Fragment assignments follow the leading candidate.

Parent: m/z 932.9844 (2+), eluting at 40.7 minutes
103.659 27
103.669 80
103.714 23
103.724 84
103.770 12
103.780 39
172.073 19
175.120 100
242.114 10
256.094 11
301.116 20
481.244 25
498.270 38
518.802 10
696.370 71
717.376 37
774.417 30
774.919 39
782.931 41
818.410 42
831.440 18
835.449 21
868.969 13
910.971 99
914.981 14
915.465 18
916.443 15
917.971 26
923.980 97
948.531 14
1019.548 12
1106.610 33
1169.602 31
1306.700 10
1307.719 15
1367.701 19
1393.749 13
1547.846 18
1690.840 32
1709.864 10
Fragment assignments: 175.12 (y(1) +R) | 498.27 (y(4) +PPE) | 696.37 (y(6) +PT) | 518.80 (y(9)++ +ALR) | 782.93 (y(15)++) | 301.12 (b(3) +(+42.01)-SGN) | 1169.60 (b(12)) | 1367.70 (b(14) +PT) | 1690.84 (b(17) +PPE) | 481.24 (y(4)-NH3) | 835.45 (y(7)-NH3) | 948.53 (y(8)-NH3) | 1106.61 (y(10)-NH3) | 1393.75 (y(13)-NH3) | 774.42 (y(15)-NH3++) | 831.44 (y(16)-NH3++) | 923.98 (parent-H2O++) | 172.07 (int. GN) | 242.11 (int. PGS) | 774.92 (y(15)-NH3++ isotope)
Peptide: (+42.01)-SGNPGSSLSALRPTPPER
Probability correct: 0.90
Mass error: +5.6 ppm | Intensity explained: 53% | Source protein: Cytochrome c oxidase assembly protein COX19 (COX19, Q3E731) | Protein positions: 2-19 | Organism: Saccharomyces cerevisiae

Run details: Origin (species): Saccharomyces cerevisiae. Sample details: material: mitochondria; genotype: wild type; method: Orbitrap Exploris 480, DDA positive mode. enzyme=trypsin. Fragmentation by HCD.